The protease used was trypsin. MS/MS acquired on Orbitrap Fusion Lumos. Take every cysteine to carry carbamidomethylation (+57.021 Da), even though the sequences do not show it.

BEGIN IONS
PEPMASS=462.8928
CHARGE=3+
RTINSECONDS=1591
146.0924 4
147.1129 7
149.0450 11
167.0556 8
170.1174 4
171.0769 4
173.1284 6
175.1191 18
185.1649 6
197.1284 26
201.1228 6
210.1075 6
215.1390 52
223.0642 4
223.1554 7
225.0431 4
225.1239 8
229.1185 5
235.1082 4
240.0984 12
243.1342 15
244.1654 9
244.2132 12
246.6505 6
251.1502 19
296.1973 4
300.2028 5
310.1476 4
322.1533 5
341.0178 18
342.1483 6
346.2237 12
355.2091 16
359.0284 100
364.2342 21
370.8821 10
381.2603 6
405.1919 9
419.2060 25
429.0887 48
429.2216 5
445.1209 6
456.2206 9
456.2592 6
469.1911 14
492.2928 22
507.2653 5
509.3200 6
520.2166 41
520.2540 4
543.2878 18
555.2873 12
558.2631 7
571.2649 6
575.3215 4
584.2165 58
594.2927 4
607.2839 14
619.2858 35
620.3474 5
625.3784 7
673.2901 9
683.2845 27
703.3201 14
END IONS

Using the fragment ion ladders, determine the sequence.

Neutral precursor mass: 1385.657 Da, from m/z 462.8928 at charge 3+.

y ladder from the C-terminus, baseline water + proton = 19.018:
y1 175.1191: +156.1013 = R
y2 322.1533: +147.0342 = M(+15.99)
y3 419.2060: +97.0527 = P
y4 520.2540: +101.0480 = T
y5 607.2839: +87.0299 = S
From the last y ion to the whole peptide (MH+): 779.38 = residues left unassigned

Series: b; read from: N-terminus; start: a proton (1.007):
b2 251.1502: +250.1429 = a mass that would fit H + L/I
b3 364.2342: +113.0840 = L/I
b4 492.2928: +128.0586 = Q
b5 620.3474: +128.0546 = Q

From b 620.3474, y 607.2839 and the neutral mass: 160.04 = C(+57.02)

Sequence with mass gaps: {250.1429}LQQCSTPM(+15.99)R. I and L are not distinguished.

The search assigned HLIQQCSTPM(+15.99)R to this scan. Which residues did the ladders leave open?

- HL: calculated 250.143, observed 250.1429
Peptide mass: 1385.654 Da (calculated).

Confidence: 0.99
Fragment assignments: 175.1191 -> y1+; 322.1533 -> y2+; 419.2060 -> y3+; 210.1075 -> y3++; 520.2540 -> y4+; 607.2839 -> y5+; 251.1502 -> b2+; 364.2342 -> b3+; 492.2928 -> b4+; 246.6505 -> b4++; 620.3474 -> b5+; 355.2091 -> y3-CH4SO+; 456.2592 -> y4-CH4SO+; 543.2878 -> y5-CH4SO+; 703.3201 -> y6-CH4SO+; 346.2237 -> b3-H2O+; 223.1554 -> a2+